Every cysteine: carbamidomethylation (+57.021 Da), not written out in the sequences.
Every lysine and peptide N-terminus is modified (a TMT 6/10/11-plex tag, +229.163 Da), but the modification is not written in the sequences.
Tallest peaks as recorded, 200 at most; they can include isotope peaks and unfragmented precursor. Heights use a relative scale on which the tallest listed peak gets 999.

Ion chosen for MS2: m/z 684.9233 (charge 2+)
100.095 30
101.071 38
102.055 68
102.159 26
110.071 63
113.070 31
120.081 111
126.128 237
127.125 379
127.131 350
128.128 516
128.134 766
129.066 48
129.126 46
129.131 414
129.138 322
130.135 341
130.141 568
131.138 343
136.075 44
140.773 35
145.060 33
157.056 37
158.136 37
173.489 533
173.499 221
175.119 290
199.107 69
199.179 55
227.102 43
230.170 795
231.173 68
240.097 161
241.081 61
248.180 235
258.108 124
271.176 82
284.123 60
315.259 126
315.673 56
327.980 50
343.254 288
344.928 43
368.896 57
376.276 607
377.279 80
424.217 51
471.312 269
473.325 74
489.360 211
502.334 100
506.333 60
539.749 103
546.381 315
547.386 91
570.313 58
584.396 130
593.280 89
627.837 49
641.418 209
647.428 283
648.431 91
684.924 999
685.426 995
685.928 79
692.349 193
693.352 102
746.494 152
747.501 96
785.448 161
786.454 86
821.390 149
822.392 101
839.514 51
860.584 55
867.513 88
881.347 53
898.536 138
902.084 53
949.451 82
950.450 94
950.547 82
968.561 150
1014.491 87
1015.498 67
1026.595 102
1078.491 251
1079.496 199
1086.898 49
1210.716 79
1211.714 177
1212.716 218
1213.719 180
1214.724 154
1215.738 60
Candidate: LQLGPETLLR (prob. 99%)
PTMs: only the fixed ones
Elemental formula: C59[13C]4H110N15[15N]O17
Theoretical neutral mass: 1367.8339 Da
Precursor mass error: -1.4 ppm
Share of listed intensity explained: 58%
Bonds covered: 7 of 9
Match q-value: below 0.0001
Observed mass: 1367.832 Da
Ions assigned: {"175.119": "y1", "502.334": "y4", "785.448": "y7", "898.536": "y8", "1026.595": "y9", "343.254": "b1", "471.312": "b2", "584.396": "b3", "641.418": "b4", "867.513": "b6", "968.561": "b7", "271.176": "y2-NH3", "950.547": "b7-H2O", "315.259": "a1", "839.514": "a6", "684.924": "prec++", "284.123": "internal-GPE", "101.071": "immonium Q", "102.055": "immonium E", "230.170": "intact tag", "126.128": "reporter", "127.125": "reporter", "127.131": "reporter", "128.128": "reporter", "128.134": "reporter", "129.126": "reporter", "129.131": "reporter", "129.138": "reporter", "130.135": "reporter", "130.141": "reporter", "131.138": "reporter", "231.173": "intact tag isotope", "685.426": "prec++ isotope", "685.928": "prec++ 2nd isotope", "786.454": "y7 isotope"}

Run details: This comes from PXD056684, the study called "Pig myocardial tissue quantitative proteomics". The biological source of the sample is Sus scrofa domesticus. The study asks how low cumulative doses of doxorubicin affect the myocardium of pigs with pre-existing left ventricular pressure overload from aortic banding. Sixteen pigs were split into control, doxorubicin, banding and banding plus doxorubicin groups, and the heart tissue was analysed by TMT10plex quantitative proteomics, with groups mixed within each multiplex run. Sample details: strain: Large White; material: myocardial tissue. The protease here was trypsin. MS2 spectra: HCD, acquired on Orbitrap Fusion.